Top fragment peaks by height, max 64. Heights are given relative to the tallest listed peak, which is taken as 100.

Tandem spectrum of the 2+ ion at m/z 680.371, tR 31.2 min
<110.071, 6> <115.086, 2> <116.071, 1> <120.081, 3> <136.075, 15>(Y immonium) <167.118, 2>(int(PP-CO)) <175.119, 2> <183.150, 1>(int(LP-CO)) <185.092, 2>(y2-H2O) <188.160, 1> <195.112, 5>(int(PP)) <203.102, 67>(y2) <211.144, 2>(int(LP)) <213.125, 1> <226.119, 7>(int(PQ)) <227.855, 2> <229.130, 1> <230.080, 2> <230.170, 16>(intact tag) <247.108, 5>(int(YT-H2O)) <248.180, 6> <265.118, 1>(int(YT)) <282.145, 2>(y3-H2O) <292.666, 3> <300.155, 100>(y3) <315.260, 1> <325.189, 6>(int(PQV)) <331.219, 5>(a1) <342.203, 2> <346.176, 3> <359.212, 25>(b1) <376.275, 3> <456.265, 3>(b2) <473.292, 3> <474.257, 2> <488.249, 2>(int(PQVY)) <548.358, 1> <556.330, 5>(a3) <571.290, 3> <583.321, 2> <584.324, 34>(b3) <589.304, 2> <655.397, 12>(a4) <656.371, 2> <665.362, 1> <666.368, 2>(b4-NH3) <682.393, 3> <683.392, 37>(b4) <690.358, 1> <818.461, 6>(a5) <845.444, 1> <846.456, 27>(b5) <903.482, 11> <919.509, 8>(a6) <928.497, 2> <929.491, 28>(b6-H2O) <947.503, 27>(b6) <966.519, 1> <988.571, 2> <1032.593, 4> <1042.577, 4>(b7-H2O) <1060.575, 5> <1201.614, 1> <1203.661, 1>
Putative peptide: [TMT6plex]-EPQVYTLPPS
Chance of being right: 0.99
Runners-up: none found
Elemental formula: C60[13C]4H99N12[15N]O19
Calculated monoisotopic mass: 1358.7285 Da
Bond coverage: 8 of 9
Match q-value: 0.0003
Observed mass: 1358.727 Da

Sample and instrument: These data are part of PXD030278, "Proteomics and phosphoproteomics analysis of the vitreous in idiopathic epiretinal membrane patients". The sample analysed here came from Homo sapiens. Recorded for this sample: material: vitreous humor. Proteolysis was carried out with trypsin. Setup: Orbitrap Exploris 480, HCD.